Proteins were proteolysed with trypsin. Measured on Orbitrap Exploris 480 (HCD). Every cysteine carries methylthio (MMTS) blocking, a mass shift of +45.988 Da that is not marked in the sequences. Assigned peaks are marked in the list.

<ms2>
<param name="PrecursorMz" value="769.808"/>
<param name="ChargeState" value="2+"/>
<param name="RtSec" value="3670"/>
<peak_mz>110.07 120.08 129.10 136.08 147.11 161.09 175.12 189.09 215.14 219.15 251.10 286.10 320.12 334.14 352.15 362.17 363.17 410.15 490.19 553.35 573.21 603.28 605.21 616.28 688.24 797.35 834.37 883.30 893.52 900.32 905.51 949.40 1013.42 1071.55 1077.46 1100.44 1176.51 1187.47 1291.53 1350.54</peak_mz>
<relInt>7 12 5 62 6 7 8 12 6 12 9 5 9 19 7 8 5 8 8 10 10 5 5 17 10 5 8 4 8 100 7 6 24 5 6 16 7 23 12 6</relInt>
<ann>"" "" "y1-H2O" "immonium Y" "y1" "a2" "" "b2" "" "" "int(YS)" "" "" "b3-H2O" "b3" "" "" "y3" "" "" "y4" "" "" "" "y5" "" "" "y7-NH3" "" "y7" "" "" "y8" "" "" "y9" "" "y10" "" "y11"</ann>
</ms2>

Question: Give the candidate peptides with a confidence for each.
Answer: {"STYSSLPDDYNCK": "99%"}

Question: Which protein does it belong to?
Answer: Large ribosomal subunit protein mL42 (Mrpl42, P0C2B9), residues 33 to 45; it is shared, with other genes numbering 2.

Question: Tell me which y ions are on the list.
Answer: y1, y3, y4, y5, y7, y8, y9, y10 and y11.

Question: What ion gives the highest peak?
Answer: The signal at m/z 900.32 corresponds to y7, namely the last 7 residues (PDDYNCK), charge 1+.